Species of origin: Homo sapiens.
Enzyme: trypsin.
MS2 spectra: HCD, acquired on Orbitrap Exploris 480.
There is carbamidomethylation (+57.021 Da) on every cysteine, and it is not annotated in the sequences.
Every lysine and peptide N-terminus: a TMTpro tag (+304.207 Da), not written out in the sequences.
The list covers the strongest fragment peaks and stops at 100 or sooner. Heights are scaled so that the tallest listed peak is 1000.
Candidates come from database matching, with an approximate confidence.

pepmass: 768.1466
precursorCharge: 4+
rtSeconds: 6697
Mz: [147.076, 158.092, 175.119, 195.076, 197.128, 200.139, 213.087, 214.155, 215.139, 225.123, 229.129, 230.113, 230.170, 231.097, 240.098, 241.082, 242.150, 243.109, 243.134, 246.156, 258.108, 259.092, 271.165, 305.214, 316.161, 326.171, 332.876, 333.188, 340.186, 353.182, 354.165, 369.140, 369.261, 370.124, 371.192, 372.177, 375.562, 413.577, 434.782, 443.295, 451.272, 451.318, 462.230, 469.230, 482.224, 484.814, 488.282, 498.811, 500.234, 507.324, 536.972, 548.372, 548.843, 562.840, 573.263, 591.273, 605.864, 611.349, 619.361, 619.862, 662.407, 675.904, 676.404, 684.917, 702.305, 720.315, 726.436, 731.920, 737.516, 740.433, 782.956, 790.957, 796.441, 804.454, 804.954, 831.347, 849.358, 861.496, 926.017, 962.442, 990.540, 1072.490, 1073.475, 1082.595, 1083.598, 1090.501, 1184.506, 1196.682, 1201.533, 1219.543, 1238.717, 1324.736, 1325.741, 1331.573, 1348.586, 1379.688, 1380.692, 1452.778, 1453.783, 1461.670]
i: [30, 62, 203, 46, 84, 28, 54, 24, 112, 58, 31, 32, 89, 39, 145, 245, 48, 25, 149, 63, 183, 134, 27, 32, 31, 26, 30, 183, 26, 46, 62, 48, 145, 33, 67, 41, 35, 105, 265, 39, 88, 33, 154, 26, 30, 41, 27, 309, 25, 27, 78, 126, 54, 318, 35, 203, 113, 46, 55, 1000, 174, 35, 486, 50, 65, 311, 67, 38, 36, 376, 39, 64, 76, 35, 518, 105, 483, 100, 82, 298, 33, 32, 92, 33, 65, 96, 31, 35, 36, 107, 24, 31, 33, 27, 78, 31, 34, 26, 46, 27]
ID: KMQQNIQELEEQLEEEESAR
Probability correct: 0.99
Precursor error: -0.3 ppm
Share of listed intensity explained: 78%
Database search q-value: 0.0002
Source protein: Myosin-9 (MYH9, P35579)
Observed mass: 3068.557 Da
Fragment assignments:
y1+: 175.119
y2+: 246.156
y3+: 333.188
y4+: 462.230
y5+: 591.273
y6+: 720.315
y7+: 849.358
y8+: 962.442
y9+: 1090.501
y10+: 1219.543
y11+: 1348.586
y12+: 1461.670
b1+: 737.516
b1++: 369.261
b2++: 434.782
b3++: 498.811
b4++: 562.840
b5+: 1238.717
b5++: 619.862
b6++: 676.404
b7++: 740.433
b8++: 804.954
b9++: 861.496
b10++: 926.017
b11++: 990.540
y1-NH3+: 158.092
y2-NH3+: 229.129
y3-NH3+: 316.161
y5-H2O+: 573.263
y6-H2O+: 702.305
y7-H2O+: 831.347
y9-H2O+: 1072.490
y9-NH3+: 1073.475
y10-H2O+: 1201.533
b5-NH3++: 611.349
b7-NH3++: 731.920
b8-NH3++: 796.441
internal IQ-CO: 214.155
internal EL-CO: 215.139
internal EL-H2O: 225.123
internal QE-CO: 230.113
internal EE-CO: 231.097
internal QE-H2O: 240.098
internal EE-H2O: 241.082
internal IQ: 242.150
internal QN: 243.109
internal EL: 243.134
internal QE: 258.108
internal EE: 259.092
internal IQE-H2O: 353.182
internal ELE-H2O: 354.165
internal IQE: 371.192
internal ELE: 372.177
internal QELE: 500.234
whole tag: 305.214